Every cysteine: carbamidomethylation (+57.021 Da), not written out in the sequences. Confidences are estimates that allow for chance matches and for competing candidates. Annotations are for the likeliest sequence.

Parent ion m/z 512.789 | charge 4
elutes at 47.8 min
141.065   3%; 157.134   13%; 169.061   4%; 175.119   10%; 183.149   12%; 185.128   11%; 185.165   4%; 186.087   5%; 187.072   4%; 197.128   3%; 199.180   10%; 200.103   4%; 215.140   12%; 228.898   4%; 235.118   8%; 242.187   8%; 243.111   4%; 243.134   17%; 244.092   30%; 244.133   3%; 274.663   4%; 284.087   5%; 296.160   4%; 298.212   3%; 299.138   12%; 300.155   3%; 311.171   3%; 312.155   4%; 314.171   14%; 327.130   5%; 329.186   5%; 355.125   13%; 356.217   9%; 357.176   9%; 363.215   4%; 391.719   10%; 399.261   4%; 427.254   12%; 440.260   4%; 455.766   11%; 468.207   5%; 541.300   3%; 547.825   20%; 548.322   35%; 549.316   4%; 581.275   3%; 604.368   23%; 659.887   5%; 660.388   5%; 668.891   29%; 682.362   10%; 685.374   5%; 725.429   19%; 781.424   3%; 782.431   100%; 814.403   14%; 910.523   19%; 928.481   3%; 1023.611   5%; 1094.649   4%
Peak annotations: y1 +R (175.119) | y4 +PIY (548.322) | y4^2+ (274.663) | y5 +H (685.374) | y6 +P (782.431) | y6^2+ (391.719) | y7 +K (910.523) | y7^2+ (455.766) | y8 +I (1023.611) | y9 +A (1094.649) | y9^2+ (547.825) | y10^2+ +L (604.368) | y11^2+ +E (668.891) | y12^2+ +I (725.429) | b3 +GGQ (243.111) | y11-H2O^2+ (659.887) | b7-H2O (581.275) | internal AL-CO (157.134) | internal AL (185.128) | internal GQ (186.087) | internal DA (187.072) | internal IE-CO (215.140) | internal PH (235.118) | internal IK (242.187) | internal IE (243.134) | internal GDA (244.092) | internal ELA-H2O (296.160) | internal ALI (298.212) | internal DAL (300.155) | internal ELA (314.171) | internal LIE (356.217) | internal GDAL (357.176) | internal KPH (363.215) | internal ALIE (427.254) | y11-H2O^2+ M+1 (660.388)
Leading candidate: GGQGDALIELAIKPHPIYR (confidence 0.99)
Formula: C93H150N26O26 | Calculated mass: 2047.1215 Da | Intensity explained: 77% | Bond coverage: 11 of 18 | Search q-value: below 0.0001 | Protein's organism: Caulobacter vibrioides | Order taken from the database: G1-Q3, G4-L7, P16-Y18

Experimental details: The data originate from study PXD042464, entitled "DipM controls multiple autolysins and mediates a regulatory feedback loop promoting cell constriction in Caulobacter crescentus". Sample organism: Caulobacter vibrioides. For digestion, trypsin was used. For these measurements the instrument was Q Exactive Plus and fragmentation was done by HCD.